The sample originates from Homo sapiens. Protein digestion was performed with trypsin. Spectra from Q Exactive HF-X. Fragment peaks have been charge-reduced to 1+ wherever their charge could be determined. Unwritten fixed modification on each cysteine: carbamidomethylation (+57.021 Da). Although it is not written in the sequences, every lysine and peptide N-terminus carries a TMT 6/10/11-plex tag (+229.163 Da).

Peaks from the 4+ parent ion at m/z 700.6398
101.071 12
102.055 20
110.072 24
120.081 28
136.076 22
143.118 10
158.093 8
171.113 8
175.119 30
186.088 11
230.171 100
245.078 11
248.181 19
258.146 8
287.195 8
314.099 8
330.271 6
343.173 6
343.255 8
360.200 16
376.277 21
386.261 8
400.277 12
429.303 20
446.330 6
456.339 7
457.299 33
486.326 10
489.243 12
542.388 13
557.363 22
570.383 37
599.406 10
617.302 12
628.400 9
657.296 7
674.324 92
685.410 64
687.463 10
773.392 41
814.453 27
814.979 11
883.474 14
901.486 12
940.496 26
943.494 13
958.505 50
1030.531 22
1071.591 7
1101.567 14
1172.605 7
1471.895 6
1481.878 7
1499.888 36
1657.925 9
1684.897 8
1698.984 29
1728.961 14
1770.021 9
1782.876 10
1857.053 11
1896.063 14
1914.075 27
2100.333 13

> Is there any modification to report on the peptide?
None.

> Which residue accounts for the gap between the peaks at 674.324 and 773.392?
The gap is 99.068, which matches valine (V), residue mass 99.068.

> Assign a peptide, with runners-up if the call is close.
GLGLDESGLAKQAASGLVGQENAR (prob. 0.99)

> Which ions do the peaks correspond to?
230.171 whole tag, 674.324 y6, 685.410 b5, 958.505 b8, 773.392 y7, 570.383 b4, 1499.888 b11, 457.299 b3, 175.119 y1, 1698.984 b13, 814.453 b6, 1914.075 b16, 940.496 b8-H2O, 557.363 int. AKQ, 1030.531 y10, 429.303 a3, 102.055 E immonium, 360.200 y3, 883.474 b7-H2O, 1728.961 y15, 1896.063 b16-H2O, 1101.567 y11, 943.494 y9, 542.388 a4, 400.277 b2, 489.243 y4, 901.486 b7, 101.071 Q immonium, 617.302 y5, 186.088 int. GQ, 1857.053 b15, 245.078 int. DE, 599.406 int. GLAK, 486.326 int. KQ, 143.118 int. LG-CO, 1770.021 b14, 1657.925 y14, 628.400 int. AKQA, 158.093 y1-NH3, 258.146 int. SGL, 171.113 int. LG, 287.195 b1, 1071.591 b9, 657.296 y6-NH3, 1481.878 b11-H2O, 1172.605 y12, 343.173 y3-NH3, 1471.895 a11

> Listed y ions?
y1, y3, y4, y5, y6, y7, y9, y10, y11, y12, y14 and y15.